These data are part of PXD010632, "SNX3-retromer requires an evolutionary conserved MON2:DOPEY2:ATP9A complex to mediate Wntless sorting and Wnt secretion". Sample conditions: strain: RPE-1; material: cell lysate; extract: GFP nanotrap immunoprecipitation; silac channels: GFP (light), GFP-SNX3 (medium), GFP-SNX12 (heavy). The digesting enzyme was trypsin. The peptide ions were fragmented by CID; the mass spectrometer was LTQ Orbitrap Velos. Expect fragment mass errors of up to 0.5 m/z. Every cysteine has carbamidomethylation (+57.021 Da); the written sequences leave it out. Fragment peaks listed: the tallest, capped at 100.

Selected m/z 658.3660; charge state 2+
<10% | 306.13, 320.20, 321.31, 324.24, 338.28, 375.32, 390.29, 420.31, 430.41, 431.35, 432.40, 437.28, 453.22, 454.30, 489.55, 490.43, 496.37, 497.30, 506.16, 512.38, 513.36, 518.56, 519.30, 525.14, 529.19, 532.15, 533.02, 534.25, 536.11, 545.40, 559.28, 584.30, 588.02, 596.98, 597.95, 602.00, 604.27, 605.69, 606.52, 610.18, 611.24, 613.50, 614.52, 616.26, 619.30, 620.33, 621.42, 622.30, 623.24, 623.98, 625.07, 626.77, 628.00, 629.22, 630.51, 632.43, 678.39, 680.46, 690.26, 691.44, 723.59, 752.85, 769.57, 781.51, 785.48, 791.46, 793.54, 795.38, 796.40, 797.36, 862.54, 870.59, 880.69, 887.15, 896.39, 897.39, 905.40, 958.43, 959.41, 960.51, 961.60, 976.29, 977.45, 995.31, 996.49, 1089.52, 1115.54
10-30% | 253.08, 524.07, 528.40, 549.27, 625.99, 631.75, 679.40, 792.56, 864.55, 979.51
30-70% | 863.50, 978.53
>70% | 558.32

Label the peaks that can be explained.
420.31 y3 +VK(+8.01)R(+10.01)
519.30 y4 +V
679.40 y5 +C
792.56 y6 +L
863.50 y7 +A
978.53 y8 +D
1115.54 y9 +H
558.32 y9^2
453.22 b4
896.39 b8
960.51 y8-18
549.27 y9-18^2
320.20 b3-18
619.30 b6-18
977.45 b9-18
680.46 y5 M+1
793.54 y6 M+1
864.55 y7 M+1
979.51 y8 M+1

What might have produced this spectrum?
SLHDALCVVK(+8.01)R(+10.01) (confidence 99%)

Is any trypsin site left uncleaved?
None present.

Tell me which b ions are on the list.
b4 and b8.